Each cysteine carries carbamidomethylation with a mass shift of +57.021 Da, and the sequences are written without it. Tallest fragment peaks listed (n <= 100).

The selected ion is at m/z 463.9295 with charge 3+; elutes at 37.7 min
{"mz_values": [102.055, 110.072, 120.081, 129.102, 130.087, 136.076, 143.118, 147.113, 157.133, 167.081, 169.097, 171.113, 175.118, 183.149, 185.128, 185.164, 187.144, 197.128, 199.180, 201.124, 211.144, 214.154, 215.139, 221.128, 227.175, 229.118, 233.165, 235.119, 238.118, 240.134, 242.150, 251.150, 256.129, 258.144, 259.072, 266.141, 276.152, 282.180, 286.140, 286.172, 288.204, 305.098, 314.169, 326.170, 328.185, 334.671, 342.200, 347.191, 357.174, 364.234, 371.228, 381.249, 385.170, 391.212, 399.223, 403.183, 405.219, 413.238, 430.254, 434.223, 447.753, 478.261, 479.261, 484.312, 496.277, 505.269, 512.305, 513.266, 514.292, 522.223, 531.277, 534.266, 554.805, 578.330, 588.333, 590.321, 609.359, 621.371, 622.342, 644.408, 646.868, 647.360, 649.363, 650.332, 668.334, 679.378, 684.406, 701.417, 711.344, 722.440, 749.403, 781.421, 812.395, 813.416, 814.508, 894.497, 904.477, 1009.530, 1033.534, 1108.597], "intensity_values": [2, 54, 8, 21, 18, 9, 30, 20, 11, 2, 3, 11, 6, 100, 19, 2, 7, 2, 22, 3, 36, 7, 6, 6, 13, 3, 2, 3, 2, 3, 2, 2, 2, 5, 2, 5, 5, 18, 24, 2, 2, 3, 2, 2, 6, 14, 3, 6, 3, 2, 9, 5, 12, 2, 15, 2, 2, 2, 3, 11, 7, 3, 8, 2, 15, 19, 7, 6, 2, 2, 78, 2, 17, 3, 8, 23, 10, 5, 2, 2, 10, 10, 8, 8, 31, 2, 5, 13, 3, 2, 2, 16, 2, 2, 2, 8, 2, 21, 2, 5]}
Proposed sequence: PLAVDLLHPSAEK (99%)
PTMs: none; Formula: C63H104N16O19; Theoretical neutral mass: 1388.7664 Da; Mass error: +0.2 ppm; Bonds covered: 12 of 12; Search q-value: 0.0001; Source protein: 40S ribosomal protein S27 (PSYICH_LOCUS10234, A0A9P0GHP7); Species: Psylliodes chrysocephalus; Observed mass: 1388.767 Da; Order taken from the database: none
Ion assignments:
* 147.113 = y1
* 276.152 = y2
* 347.191 = y3
* 434.223 = y4
* 531.277 = y5
* 266.141 = y5 2+
* 668.334 = y6
* 334.671 = y6 2+
* 781.421 = y7
* 391.212 = y7 2+
* 894.497 = y8
* 447.753 = y8 2+
* 1009.530 = y9
* 505.269 = y9 2+
* 1108.597 = y10
* 554.805 = y10 2+
* 590.321 = y11 2+
* 646.868 = y12 2+
* 211.144 = b2
* 282.180 = b3
* 381.249 = b4
* 496.277 = b5
* 609.359 = b6
* 722.440 = b7
* 430.254 = b8 2+
* 622.342 = b12 2+
* 129.102 = y1-H2O
* 130.087 = y1-NH3
* 258.144 = y2-H2O
* 513.266 = y5-H2O
* 650.332 = y6-H2O
* 478.261 = b5-H2O
* 183.149 = a2
* 143.118 = int(AV-CO)
* 157.133 = int(LA-CO)
* 171.113 = int(AV)
* 185.128 = int(LA)
* 199.180 = int(LL-CO)
* 201.124 = int(DL-CO)
* 227.175 = int(LL)
* 229.118 = int(DL)
* 235.119 = int(HP)
* 238.118 = int(PSA-H2O)
* 251.150 = int(LH)
* 256.129 = int(PSA)
* 286.140 = int(AVD)
* 328.185 = int(VDL)
* 342.200 = int(DLL)
* 364.234 = int(LLH)
* 385.170 = int(PSAE)
* 399.223 = int(LAVD)
* 479.261 = int(DLLH)
* 102.055 = Imm-E
* 110.072 = Imm-H

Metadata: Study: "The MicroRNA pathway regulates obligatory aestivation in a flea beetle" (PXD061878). The biological source of the sample is Psylliodes chrysocephalus. Sample details: material: whole body, adult females (pool of 4). Protease for the digest: trypsin. Spectra from Q Exactive, fragmentation method HCD.